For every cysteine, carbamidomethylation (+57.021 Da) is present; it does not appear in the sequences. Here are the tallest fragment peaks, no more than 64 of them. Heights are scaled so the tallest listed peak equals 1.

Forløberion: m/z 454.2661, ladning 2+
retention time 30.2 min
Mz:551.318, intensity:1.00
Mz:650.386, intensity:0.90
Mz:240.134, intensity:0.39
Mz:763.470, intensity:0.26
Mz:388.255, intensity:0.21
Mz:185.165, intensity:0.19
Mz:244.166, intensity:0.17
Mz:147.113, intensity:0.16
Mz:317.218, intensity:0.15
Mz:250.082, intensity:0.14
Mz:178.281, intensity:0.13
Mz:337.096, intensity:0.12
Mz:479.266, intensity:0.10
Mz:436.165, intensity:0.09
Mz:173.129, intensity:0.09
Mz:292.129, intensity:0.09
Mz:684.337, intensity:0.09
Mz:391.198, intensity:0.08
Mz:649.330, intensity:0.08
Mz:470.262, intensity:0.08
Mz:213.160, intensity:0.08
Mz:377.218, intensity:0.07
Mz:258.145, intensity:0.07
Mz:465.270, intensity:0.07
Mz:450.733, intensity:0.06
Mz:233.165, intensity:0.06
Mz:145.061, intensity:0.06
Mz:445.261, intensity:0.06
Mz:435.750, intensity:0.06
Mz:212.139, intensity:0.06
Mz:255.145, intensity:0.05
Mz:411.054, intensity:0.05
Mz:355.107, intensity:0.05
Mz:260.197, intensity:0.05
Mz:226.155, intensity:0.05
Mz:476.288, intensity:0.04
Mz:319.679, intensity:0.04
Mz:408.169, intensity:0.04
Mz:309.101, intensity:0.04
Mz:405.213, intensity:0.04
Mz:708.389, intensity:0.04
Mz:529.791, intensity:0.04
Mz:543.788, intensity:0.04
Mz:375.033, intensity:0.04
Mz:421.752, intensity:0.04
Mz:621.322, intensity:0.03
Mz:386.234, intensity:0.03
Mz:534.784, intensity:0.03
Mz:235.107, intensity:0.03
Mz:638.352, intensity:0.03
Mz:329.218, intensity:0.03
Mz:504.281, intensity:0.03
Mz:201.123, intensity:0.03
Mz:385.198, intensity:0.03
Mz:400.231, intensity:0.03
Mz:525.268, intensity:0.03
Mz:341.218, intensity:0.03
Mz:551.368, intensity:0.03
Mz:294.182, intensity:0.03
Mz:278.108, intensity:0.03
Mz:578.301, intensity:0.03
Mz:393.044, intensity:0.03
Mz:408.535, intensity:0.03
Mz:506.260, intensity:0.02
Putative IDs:
#1 GSLVYAGIK	0.99
Modifications: none
Molecular formula: C42H70N10O12
Theoretical neutral mass: 906.5175 Da
Precursor mass error: +0.2 ppm
Explained intensity: 62%
Observed mass: 906.518 Da
Stretches of unproven order: G1-S2
Assignments: 145.061 b2, 147.113 y1, 173.129 internal SL-CO, 185.165 internal LV-CO, 201.123 internal SL, 213.160 internal LV, 235.107 internal YA, 240.134 b3-H2O, 258.145 b3, 260.197 y2, 292.129 internal YAG, 317.218 y3, 388.255 y4, 391.198 internal VYAG, 405.213 internal YAGI, 445.261 precursor-H2O²⁺, 551.318 y5, 650.386 y6, 763.470 y7

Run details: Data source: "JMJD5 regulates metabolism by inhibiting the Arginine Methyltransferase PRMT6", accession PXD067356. The study's record names Homo sapiens and Mus musculus. Conditions of this sample: genotype: JMJD5 wild type. Cleavage enzyme: trypsin. The fragmentation method was HCD, and the measurements were made on Orbitrap Fusion Lumos.